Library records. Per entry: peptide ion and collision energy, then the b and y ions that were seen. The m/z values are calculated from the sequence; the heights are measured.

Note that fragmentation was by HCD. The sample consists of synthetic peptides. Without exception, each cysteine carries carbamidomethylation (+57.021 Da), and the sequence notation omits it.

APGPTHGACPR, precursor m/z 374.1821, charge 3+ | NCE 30
952.442	400 y9
895.420	100 y8
798.368	1600 y7
697.320	2600 y6
560.261	8198 y5
525.251	1801 y10 2+
503.239	1400 y4
476.725	10000 y9 2+
448.214	2600 y8 2+
432.202	1400 y3
399.687	1200 y7 2+
349.164	5601 y6 2+
309.653	300 b7 2+
272.172	1100 y2
175.119	500 y1
169.097	700 b2

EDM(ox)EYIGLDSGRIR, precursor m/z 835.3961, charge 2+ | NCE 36
1149.637	1190 y10
986.574	2380 y9
873.490	5000 y8
816.469	952 y7
713.361	1666 y12 2+
703.385	1190 y6
684.218	714 b5
639.844	1666 y11 2+
588.358	10000 y5
575.322	4761 y10 2+
521.155	1428 b4
501.326	476 y4
493.791	1904 y9 2+
437.249	1666 y8 2+
408.738	238 y7 2+
392.112	2380 b3
288.203	1428 y2
245.077	2142 b2
175.119	4524 y1

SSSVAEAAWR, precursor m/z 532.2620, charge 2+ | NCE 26
889.453	2300 y8
802.421	1700 y7
703.352	10000 y6
632.315	4199 y5
561.251	100 b6
503.272	2700 y4
488.746	100 y9 2+
445.230	500 y8 2+
432.235	1300 y3
401.714	200 y7 2+
361.198	600 y2
361.172	300 b4
352.180	400 y6 2+
262.103	900 b3
175.119	500 y1
175.071	1500 b2

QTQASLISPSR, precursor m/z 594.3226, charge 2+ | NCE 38
1059.579	1400 y10
958.532	6602 y9
830.473	7002 y8
759.436	10000 y7
672.404	3999 y6
559.320	6899 y5
446.236	7598 y4
429.209	2200 b4
359.204	3201 y3
358.172	300 b3
230.114	2000 b2
175.119	2200 y1